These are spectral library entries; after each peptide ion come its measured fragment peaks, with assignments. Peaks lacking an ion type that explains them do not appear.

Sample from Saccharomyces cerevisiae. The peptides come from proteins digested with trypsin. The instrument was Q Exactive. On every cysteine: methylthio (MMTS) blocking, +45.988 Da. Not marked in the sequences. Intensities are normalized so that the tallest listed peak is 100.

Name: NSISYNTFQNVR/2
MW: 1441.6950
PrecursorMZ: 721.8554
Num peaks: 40
120.08 3 imm F
136.08 11 imm Y
173.13 8 SI-CO internal
174.09 18 a2
175.12 15 y1
184.07 12 b2-H2O
201.12 7 SI internal
202.08 41 b2
223.11 5 SY-CO internal
251.10 2 SY internal
270.14 5 SIS-H2O internal
274.19 5 y2
278.11 1 YN internal
287.17 3 a3
288.15 3 SIS internal
297.16 25 b3-H2O
298.14 7 b3-NH3
315.17 26 b3
371.20 3 y3-NH3
384.19 10 b4-H2O
385.17 3 b4-NH3
388.23 8 y3
402.20 5 b4
499.26 1 y4-NH3
516.29 12 y4
547.25 1 b5-H2O
663.35 19 y5
746.40 1 y6-H2O
764.40 22 y6
860.43 3 y7-H2O
861.42 9 y7-NH3
878.45 46 y7
1023.50 1 y8-H2O
1024.48 4 y8-NH3
1041.51 32 y8
1110.54 6 y9-H2O
1111.52 12 y9-NH3
1128.54 100 y9
1224.59 1 y10-NH3
1241.62 12 y10
Match confidence: 0.99